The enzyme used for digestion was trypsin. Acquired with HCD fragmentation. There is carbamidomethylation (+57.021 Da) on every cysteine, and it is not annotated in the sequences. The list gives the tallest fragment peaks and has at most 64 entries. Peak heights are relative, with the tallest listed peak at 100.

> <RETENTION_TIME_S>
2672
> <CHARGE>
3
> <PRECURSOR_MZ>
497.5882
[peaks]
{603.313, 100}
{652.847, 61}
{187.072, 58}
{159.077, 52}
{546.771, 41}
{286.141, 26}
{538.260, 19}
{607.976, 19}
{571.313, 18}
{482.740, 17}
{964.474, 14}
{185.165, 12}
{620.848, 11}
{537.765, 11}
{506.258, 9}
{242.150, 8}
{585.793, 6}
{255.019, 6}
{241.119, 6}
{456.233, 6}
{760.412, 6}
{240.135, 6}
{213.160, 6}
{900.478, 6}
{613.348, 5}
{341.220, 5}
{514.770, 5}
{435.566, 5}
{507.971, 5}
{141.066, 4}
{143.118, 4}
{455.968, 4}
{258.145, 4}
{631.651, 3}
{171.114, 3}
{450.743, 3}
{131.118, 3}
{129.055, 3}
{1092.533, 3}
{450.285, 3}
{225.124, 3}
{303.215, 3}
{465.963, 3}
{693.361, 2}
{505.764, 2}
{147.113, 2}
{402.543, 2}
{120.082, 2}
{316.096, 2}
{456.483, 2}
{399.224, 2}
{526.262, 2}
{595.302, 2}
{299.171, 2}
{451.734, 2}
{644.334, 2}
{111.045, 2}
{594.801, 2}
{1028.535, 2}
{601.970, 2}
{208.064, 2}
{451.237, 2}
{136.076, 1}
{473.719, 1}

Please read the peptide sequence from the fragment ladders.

Converting the precursor at m/z 497.5882 (3+) to neutral mass gives 1489.743 Da.

Stepping through the y ions from the C-terminus, beginning from water plus a proton (19.018):
y1 147.113: +128.095 = K
y2 303.215: +156.102 = R
y3 450.285: +147.070 = F
y4 613.348: +163.063 = Y
y5 760.412: +147.064 = F
y7 964.474: +204.062 = a gap consistent with G + M(+15.99)
y8 1092.533: +128.059 = Q
From the final y ion to the whole peptide (MH+): 398.22 = an unassigned stretch

b ions, from the N-terminus, starting at a proton (1.007):
b? 187.072: +186.065 = a gap consistent with W, or A + D, or E + G
b? 286.141: +99.069 = V
b? 399.224: +113.083 = L/I

The steps fix [186.065 Da]VLQ[204.062 Da]FYFRK, where a mass stands for residues that they leave open. L is written for L/I.

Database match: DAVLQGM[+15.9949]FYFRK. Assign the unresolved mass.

Gap 186.065 -> DA (186.064)
Gap 204.062 -> GM[+15.9949] (204.057)
The peptide's calculated mass is 1489.739 Da.

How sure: high
Peak assignments: y1 (147.113), y2 (303.215), y3 (450.285), y4 (613.348), y5 (760.412), y7 (964.474), y7²⁺ (482.740), y8 (1092.533), y8²⁺ (546.771), y9²⁺ (603.313), y9³⁺ (402.543), y10²⁺ (652.847), y10³⁺ (435.566), b2 (187.072), b3 (286.141), b4 (399.224), y7-CH4SO (900.478), y7-CH4SO²⁺ (450.743), y8-CH4SO (1028.535), y8-CH4SO²⁺ (514.770), y8-NH3²⁺ (538.260), y9-CH4SO²⁺ (571.313), y9-NH3²⁺ (594.801), y10-CH4SO²⁺ (620.848), y10-NH3²⁺ (644.334), a2 (159.077), a3 (258.145), internal AV-CO (143.118), internal AV (171.114), internal VL-CO (185.165), internal VL (213.160), internal LQ (242.150), internal LQG (299.171), internal VLQ (341.220), imm(F) (120.082), imm(Y) (136.076), y9-NH3²⁺ iso1 (595.302)